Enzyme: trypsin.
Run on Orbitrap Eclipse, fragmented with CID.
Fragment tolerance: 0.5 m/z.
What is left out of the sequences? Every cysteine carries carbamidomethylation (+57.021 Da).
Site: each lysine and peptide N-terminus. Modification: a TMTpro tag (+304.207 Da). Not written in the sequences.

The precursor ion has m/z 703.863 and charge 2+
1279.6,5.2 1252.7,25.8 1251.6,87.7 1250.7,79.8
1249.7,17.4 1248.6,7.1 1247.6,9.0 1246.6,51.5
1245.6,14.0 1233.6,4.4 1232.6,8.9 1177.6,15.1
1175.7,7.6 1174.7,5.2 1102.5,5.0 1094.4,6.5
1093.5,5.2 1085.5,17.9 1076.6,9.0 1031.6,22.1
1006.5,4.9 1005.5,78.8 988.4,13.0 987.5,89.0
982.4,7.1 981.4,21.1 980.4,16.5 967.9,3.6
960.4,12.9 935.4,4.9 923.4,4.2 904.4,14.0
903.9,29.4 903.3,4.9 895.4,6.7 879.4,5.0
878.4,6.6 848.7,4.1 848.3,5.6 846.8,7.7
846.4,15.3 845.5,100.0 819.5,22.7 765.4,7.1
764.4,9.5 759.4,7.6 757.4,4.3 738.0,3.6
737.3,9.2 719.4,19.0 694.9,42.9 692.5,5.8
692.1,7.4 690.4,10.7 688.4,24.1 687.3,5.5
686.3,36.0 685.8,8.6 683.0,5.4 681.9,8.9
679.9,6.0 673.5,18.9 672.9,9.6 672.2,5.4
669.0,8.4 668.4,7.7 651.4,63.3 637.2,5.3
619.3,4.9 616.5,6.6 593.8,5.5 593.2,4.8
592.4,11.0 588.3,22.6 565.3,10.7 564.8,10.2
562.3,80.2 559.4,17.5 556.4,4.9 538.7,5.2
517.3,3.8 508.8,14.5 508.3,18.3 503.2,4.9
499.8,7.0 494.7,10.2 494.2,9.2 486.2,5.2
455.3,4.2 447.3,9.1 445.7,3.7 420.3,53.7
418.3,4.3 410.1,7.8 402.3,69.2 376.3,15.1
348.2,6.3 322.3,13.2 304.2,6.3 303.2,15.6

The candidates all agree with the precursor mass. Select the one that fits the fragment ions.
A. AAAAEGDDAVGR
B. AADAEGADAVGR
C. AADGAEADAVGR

(C)

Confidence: very strong, 99%
Assigned peaks:
y(4)	402.3
y(5)	517.3
y(6)	588.3
y(9)	845.5
y(10)	960.4
y(11)	1031.6
b(1)	376.3
b(2)	447.3
b(3)	562.3
b(4)	619.3
b(5)	690.4
b(6)	819.5
b(8)	1005.5
b(9)	1076.6
b(10)	1175.7
b(11)	1232.6
b(8)-H2O	987.5
a(1)	348.2
precursor-H2O²⁺	694.9
y(9) iso1	846.4
b(8)-H2O iso1	988.4
b(8) iso1	1006.5
b(11) iso1	1233.6